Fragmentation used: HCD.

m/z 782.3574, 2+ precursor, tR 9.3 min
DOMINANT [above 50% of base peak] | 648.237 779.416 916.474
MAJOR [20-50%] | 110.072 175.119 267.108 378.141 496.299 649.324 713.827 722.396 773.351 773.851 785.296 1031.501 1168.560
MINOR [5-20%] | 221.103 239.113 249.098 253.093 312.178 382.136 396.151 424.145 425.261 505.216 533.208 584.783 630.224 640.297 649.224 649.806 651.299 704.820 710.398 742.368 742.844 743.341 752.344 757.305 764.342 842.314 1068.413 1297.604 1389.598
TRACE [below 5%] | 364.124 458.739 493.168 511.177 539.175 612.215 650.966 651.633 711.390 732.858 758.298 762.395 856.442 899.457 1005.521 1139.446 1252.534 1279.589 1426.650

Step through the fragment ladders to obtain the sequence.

The neutral mass is 1562.700 Da for the 2+ precursor at m/z 782.3574.

y series, C-terminal end first, starting from the mass of water plus a proton (19.018):
y1 175.119: +156.101 = R
y2 312.178: +137.059 = H
y3 425.261: +113.083 = L/I
y4 496.299: +71.038 = A
y6 722.396: +226.097 = a gap, perhaps E + P
y7 779.416: +57.020 = G
y8 916.474: +137.058 = H
y9 1031.501: +115.027 = D
y10 1168.560: +137.059 = H
y11 1297.604: +129.044 = E
y12 1426.650: +129.046 = E
Last y ion to MH+: 137.06 = H

Series: b; read from: N-terminus; start: a proton (1.007):
b2 267.108: +266.101 = a gap, perhaps E + H
b3 396.151: +129.043 = E
b4 533.208: +137.057 = H
b5 648.237: +115.029 = D
b6 785.296: +137.059 = H
b7 842.314: +57.018 = G
b9 1068.413: +226.099 = a gap, perhaps E + P
b10 1139.446: +71.033 = A
b11 1252.534: +113.088 = L/I
b12 1389.598: +137.064 = H
Gap between the last b ion and the whole peptide (MH+, less water): 156.10 = R

These singly charged ions give only part of the sequence: HEEHDHG{226.099}ALHR. I and L are not distinguished.

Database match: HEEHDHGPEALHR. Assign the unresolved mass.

PE weighs 226.095, for the gap of 226.099.
Its calculated mass is 1562.697 Da, and the precursor gives 1562.700.

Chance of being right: 99%
Assigned peaks: y1 (175.119), y2 (312.178), y3 (425.261), y4 (496.299), y6 (722.396), y7 (779.416), y8 (916.474), y8^2+ (458.739), y9 (1031.501), y10 (1168.560), y10^2+ (584.783), y11 (1297.604), y12 (1426.650), y12^2+ (713.827), b2 (267.108), b3 (396.151), b4 (533.208), b5 (648.237), b6 (785.296), b7 (842.314), b9 (1068.413), b10 (1139.446), b11 (1252.534), b12 (1389.598), y7-NH3 (762.395), y11-H2O (1279.589), y11-H2O^2+ (640.297), y12-H2O^2+ (704.820), b2-H2O (249.098), b3-H2O (378.141), b5-H2O (630.224), a2 (239.113), a4 (505.216), a6 (757.305), p-H2O^2+ (773.351), internal HD (253.093), internal EHD-H2O (364.124), internal EHD (382.136), internal EEHD (511.177), immonium H (110.072), p-H2O^2+ M+1 (773.851)